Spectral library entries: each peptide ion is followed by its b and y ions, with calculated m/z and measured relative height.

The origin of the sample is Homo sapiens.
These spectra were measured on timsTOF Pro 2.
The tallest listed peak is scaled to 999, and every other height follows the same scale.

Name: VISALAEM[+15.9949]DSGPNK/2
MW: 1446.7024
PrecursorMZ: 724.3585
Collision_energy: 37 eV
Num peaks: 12
213.160 421 b2
358.208 322 y3
371.229 611 b4
484.313 999 b5
555.350 165 b6
617.289 314 y6
764.324 157 y7
893.367 297 y8
964.404 883 y9
1077.488 537 y10
1148.525 586 y11
1235.557 875 y12

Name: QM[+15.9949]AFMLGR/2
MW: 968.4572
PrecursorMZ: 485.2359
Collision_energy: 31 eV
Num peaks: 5
345.224 999 y3
476.265 736 y4
623.333 590 y5
694.370 754 y6
841.406 745 y7

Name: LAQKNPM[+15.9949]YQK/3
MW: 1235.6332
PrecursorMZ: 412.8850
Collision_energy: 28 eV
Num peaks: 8
438.235 467 y3
462.734 944 y7++
555.325 798 b5
562.282 962 y9++
585.270 999 y4
682.323 715 y5
796.366 825 y6
924.461 449 y7

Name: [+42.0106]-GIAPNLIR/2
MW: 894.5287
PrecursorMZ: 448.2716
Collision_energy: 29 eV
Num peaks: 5
284.160 170 b3
288.203 200 y2
515.330 367 y4
612.383 999 y5
721.424 234 b7

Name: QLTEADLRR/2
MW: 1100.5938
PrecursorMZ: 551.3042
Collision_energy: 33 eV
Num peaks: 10
444.304 999 y3
472.240 60 b4
543.277 539 b5
559.331 105 y4
630.368 400 y5
658.304 644 b6
759.411 405 y6
860.458 385 y7
927.489 250 b8
973.543 110 y8

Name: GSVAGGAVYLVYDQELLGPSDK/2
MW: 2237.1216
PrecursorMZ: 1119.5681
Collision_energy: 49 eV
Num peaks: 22
262.140 70 y2
315.166 426 b4
446.225 426 y4
500.246 651 b7
503.246 999 y5
599.315 875 b8
616.330 387 y6
729.414 403 y7
762.378 457 b9
858.457 225 y8
875.462 178 b10
974.531 697 b11
986.515 217 y9
1101.542 558 y10
1137.594 480 b12
1264.606 589 y11
1363.674 364 y12
1380.679 449 b14
1476.758 209 y13
1509.722 325 b15
1622.806 70 b16
1639.821 287 y14

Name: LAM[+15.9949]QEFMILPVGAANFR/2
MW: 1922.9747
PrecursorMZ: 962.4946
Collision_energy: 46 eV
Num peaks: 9
322.187 258 y2
460.222 999 b4
507.267 301 y4
635.326 368 y6
831.447 397 y8
867.374 258 b7
944.531 134 y9
980.458 205 b8
1093.542 368 b9

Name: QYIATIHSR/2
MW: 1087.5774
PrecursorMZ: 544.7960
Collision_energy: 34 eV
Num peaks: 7
399.210 574 y3
512.294 294 y4
577.298 633 b5
613.342 389 y5
684.379 999 y6
797.463 294 y7
960.526 276 y8

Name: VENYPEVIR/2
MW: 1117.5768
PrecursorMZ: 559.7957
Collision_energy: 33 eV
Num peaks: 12
229.118 244 b2
288.203 474 y2
343.161 491 b3
387.271 234 y3
506.225 400 b4
516.314 146 y4
603.277 217 b5
613.367 999 y5
776.430 464 y6
890.473 626 y7
944.472 471 b8
1019.516 366 y8

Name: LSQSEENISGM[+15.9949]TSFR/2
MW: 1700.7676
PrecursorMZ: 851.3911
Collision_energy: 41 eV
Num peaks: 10
510.267 411 y4
714.324 588 y6
788.342 659 b7
801.356 999 y7
901.426 305 b8
914.440 531 y8
988.458 545 b9
1028.483 708 y9
1157.526 559 y10
1380.595 468 b13

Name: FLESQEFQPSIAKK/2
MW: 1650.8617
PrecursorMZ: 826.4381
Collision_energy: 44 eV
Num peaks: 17
261.160 599 b2
346.245 679 y3
390.202 855 b3
459.329 456 y4
477.234 911 b4
546.361 360 y5
605.293 663 b5
643.414 591 y6
734.336 999 b6
771.472 320 y7
881.404 160 b7
918.541 831 y8
1009.463 599 b8
1047.583 559 y9
1175.642 416 y10
1262.674 687 y11
1391.717 567 y12